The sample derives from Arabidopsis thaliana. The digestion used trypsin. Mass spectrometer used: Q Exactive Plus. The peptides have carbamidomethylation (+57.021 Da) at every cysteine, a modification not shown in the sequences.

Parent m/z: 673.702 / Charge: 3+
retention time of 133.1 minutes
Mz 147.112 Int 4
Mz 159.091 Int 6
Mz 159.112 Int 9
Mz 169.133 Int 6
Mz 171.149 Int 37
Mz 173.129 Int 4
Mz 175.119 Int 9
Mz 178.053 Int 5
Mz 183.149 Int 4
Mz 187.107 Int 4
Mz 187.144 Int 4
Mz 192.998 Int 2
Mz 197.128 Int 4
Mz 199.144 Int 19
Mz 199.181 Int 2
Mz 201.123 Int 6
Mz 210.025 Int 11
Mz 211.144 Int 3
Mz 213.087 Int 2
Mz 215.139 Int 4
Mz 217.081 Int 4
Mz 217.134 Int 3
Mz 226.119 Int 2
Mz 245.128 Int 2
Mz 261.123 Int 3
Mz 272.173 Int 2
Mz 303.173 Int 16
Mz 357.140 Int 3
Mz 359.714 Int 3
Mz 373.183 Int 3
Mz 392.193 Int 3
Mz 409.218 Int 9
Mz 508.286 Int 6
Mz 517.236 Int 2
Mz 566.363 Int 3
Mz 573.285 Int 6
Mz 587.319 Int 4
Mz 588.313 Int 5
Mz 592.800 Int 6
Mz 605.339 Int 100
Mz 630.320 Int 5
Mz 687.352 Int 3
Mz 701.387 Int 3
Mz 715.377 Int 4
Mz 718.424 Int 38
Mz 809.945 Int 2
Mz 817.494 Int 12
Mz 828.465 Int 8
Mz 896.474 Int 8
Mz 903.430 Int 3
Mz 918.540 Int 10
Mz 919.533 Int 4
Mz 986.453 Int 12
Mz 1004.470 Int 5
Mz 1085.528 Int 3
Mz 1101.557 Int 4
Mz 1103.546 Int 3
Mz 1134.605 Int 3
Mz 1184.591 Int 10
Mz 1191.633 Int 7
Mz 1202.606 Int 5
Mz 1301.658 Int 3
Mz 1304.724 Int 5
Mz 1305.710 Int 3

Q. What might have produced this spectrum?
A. VVSDKWLGSETVLPVSFR
Reliability: secure

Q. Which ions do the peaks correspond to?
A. y1 = 175.119, y3 = 409.218, y4 = 508.286, y5 = 605.339, y5 2+ = 303.173, y6 = 718.424, y6 2+ = 359.714, y7 = 817.494, y8 = 918.540, y10 = 1134.605, y11 = 1191.633, y12 = 1304.724, y14 2+ = 809.945, b2 = 199.144, b6 = 715.377, b7 = 828.465, b10 = 1101.557, b11 = 1202.606, b12 = 1301.658, y3-NH3 = 392.193, y5-NH3 = 588.313, y6-NH3 = 701.387, b11-H2O = 1184.591, b11-H2O 2+ = 592.800, a2 = 171.149, internal-VS-CO = 159.112, internal-PV-CO = 169.133, internal-TV-CO = 173.129, internal-LP-CO = 183.149, internal-VS = 187.107, internal-PV = 197.128, internal-TV = 201.123, internal-LP = 211.144, internal-SE = 217.081, internal-SDKW = 517.236, imm(W) = 159.091

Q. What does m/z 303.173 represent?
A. Identity of m/z 303.173: y5 2+ - the last 5 residues (PVSFR), charge 2+.

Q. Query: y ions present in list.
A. y1, y3, y4, y5, y6, y7, y8, y10, y11, y12 and y14.

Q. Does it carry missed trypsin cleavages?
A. The peptide has 1, after K5.

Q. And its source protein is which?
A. DExH-box ATP-dependent RNA helicase DExH12 (BRR2A, Q9SYP1), residues 1294 to 1311; the same sequence is also encoded elsewhere (other genes: 3).